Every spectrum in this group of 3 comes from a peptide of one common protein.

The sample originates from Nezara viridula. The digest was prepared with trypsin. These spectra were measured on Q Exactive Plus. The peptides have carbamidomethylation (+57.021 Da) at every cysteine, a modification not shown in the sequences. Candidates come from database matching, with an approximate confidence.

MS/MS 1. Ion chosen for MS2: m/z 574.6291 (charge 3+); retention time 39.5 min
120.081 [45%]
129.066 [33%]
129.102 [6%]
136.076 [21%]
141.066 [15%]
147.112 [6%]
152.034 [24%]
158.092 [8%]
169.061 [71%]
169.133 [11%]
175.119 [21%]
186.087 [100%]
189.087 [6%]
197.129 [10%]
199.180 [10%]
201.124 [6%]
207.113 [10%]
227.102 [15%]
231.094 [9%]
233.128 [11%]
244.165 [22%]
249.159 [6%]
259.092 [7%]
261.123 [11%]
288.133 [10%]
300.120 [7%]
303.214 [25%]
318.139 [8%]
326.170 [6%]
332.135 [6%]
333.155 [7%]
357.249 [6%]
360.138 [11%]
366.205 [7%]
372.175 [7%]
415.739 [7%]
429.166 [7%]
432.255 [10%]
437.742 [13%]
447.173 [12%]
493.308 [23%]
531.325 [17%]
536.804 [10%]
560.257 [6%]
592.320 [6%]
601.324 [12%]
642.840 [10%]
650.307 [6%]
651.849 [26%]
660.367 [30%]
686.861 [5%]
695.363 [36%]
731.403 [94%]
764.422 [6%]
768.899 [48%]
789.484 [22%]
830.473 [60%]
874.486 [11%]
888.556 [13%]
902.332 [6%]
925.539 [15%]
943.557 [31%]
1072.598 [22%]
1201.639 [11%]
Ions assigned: 120.081 [Imm-F] | 158.092 [a2+] | 169.061 [b2-NH3+] | 175.119 [y1+] | 186.087 [b2+] | 189.087 [int ST] | 259.092 [int EE] | 303.214 [y2+] | 333.155 [b3+] | 360.138 [int TEE] | 366.205 [y6++] | 372.175 [int EEL] | 415.739 [y7++] | 432.255 [y3+] | 447.173 [int STEE] | 531.325 [y4+] | 536.804 [y9++] | 592.320 [y10-H2O++] | 601.324 [y10++] | 642.840 [y11-H2O++] | 651.849 [y11++] | 660.367 [y5+] | 695.363 [y12++] | 731.403 [y6+] | 768.899 [y13++] | 830.473 [y7+] | 925.539 [y8-H2O+] | 943.557 [y8+] | 1072.598 [y9+] | 1201.639 [y10+]
Proposed peptide: GQFSTEELVAEVEKR
Conf.: high, 99%
Close rivals: none found

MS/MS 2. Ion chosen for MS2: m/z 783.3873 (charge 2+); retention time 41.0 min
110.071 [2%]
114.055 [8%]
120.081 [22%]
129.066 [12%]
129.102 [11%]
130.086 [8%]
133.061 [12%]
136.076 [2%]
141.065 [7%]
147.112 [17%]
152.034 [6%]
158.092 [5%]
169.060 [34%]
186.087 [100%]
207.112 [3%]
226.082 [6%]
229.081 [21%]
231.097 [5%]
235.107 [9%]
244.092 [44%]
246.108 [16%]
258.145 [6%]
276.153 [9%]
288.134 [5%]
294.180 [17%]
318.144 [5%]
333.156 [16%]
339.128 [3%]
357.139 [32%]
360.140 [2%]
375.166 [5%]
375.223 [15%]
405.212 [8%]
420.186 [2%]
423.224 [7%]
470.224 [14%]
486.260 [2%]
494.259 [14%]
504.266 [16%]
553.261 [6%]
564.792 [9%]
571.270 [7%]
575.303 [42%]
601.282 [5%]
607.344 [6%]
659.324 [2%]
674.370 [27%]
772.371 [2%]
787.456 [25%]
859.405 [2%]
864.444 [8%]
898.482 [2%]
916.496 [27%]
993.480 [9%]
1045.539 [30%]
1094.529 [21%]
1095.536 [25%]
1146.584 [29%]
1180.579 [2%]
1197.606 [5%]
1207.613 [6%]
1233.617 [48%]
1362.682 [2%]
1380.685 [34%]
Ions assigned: 120.081 [Imm-F] | 129.102 [y1-H2O+] | 130.086 [y1-NH3+] | 147.112 [y1+] | 158.092 [a2+] | 169.060 [b2-NH3+] | 186.087 [b2+] | 207.112 [int FS-CO] | 231.097 [int TE] | 235.107 [int FS] | 258.145 [y2-H2O+] | 276.153 [y2+] | 333.156 [b3+] | 360.140 [int TEE] | 375.223 [y3+] | 420.186 [b4+] | 486.260 [y4-H2O+] | 504.266 [y4+] | 564.792 [y10-H2O++] | 575.303 [y5+] | 674.370 [y6+] | 787.456 [y7+] | 898.482 [y8-H2O+] | 916.496 [y8+] | 1045.539 [y9+] | 1146.584 [y10+] | 1233.617 [y11+] | 1362.682 [y12-H2O+] | 1380.685 [y12+]
Proposed peptide: GQFSTEELVAEVEK
Conf.: high, 99%
Close rivals: none found

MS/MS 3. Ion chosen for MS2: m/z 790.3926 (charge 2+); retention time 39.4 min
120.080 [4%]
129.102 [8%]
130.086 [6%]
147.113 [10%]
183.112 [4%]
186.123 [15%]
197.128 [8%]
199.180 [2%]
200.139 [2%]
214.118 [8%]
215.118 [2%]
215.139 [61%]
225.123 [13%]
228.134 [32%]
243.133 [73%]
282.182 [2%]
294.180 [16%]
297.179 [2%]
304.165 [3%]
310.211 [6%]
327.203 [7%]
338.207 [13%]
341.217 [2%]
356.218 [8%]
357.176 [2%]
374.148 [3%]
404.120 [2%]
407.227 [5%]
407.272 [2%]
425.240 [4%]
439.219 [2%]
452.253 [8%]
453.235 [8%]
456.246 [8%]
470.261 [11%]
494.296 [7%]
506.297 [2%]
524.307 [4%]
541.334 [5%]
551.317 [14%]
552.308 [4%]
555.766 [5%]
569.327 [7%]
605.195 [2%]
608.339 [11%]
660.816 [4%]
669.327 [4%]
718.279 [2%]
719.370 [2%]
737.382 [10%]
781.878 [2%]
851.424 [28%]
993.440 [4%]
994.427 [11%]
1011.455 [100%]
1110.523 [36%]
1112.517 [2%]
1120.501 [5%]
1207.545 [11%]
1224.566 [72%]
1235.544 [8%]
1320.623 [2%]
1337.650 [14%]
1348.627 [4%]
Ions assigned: 120.080 [Imm-F] | 129.102 [y1-H2O+] | 130.086 [y1-NH3+] | 147.113 [y1+] | 186.123 [int NV-CO] | 200.139 [int IN-CO] | 214.118 [int NV] | 215.139 [a2+] | 225.123 [b2-H2O+] | 228.134 [int IN] | 243.133 [b2+] | 294.180 [y2+] | 327.203 [int INV] | 338.207 [b3-H2O+] | 341.217 [int LIN] | 356.218 [b3+] | 374.148 [int NVC] | 404.120 [int CNE] | 452.253 [b4-H2O+] | 453.235 [b4-NH3+] | 470.261 [b4+] | 494.296 [y4+] | 541.334 [a5+] | 551.317 [b5-H2O+] | 552.308 [b5-NH3+] | 555.766 [y9++] | 569.327 [b5+] | 608.339 [y5+] | 660.816 [y11-NH3++] | 669.327 [y11++] | 719.370 [y6-H2O+] | 737.382 [y6+] | 781.878 [parent-NH3++] | 851.424 [y7+] | 993.440 [y8-H2O+] | 994.427 [y8-NH3+] | 1011.455 [y8+] | 1110.523 [y9+] | 1207.545 [y10-NH3+] | 1224.566 [y10+] | 1320.623 [y11-NH3+] | 1337.650 [y11+]
Proposed peptide: ELINVCNENSLFK
Conf.: high, 99%
Close rivals: none found

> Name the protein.
Clathrin heavy chain (NEZAVI_LOCUS4860, A0A9P0EG13).